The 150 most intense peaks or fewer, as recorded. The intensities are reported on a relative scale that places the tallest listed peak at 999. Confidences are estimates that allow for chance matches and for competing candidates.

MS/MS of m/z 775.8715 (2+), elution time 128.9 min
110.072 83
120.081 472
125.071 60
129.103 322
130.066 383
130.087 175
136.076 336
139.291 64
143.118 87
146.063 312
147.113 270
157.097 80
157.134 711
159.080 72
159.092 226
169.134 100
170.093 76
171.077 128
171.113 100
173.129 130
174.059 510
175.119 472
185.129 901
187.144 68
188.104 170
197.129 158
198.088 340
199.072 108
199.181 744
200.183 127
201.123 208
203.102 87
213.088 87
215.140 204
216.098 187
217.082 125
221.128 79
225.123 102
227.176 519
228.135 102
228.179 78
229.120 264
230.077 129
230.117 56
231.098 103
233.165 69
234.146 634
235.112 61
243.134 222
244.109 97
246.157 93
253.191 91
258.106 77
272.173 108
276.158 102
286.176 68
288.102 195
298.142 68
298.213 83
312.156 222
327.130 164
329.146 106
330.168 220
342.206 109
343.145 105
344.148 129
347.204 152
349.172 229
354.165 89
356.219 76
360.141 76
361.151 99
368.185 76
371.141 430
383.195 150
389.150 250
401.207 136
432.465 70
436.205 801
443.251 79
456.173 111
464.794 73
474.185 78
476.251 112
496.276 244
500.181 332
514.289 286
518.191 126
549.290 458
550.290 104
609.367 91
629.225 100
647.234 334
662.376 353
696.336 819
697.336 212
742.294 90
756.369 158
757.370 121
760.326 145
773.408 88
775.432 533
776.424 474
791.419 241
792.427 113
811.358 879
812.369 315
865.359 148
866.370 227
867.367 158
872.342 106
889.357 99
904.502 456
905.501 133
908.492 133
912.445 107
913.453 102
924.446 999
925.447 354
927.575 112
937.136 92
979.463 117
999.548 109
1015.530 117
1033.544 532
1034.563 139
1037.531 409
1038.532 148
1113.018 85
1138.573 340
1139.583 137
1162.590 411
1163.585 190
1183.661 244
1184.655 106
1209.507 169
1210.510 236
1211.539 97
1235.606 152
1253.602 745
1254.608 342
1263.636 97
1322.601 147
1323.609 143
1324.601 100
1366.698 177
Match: (+42.01)-MNTEELELLSDSK
Estimated confidence: 0.99
Molecular formula: C64H107N15O27S
Precursor mass error: +6.6 ppm
Bonds covered: 12 of 12
From protein: Protein DOP1A (Dop1a, Q8BL99)
Protein's organism: Mus musculus
Measured neutral mass: 1549.728 Da
Order not fixed by the main ion series: none
Marked peaks:
436.205,y4
234.146,y2
1033.544,y9
174.059,b1
549.290,y5
904.502,y8
371.141,b3-H2O
1162.590,y10
662.376,y6
647.234,b5
500.181,b4-H2O
129.103,y1-H2O
146.063,a1
147.113,y1
389.150,b3
791.419,y7
349.172,y3
288.102,b2
1163.585,y10 13C
130.087,y1-NH3
760.326,b6
905.501,y8 13C
518.191,b4
1015.530,y9-H2O
792.427,y7 13C
872.342,b7-NH3
550.290,y5 13C
629.225,b5-H2O
889.357,b7
1263.636,y11
773.408,y7-H2O
443.251,internal ELLS
474.185,internal NTEE
356.219,internal LEL
360.141,internal TEE

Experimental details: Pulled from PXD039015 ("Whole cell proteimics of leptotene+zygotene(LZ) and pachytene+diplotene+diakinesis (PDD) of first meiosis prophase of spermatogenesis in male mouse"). Material from Mus musculus was analysed. The proteins underwent trypsin digestion. Spectra from Q Exactive Plus, fragmentation method HCD.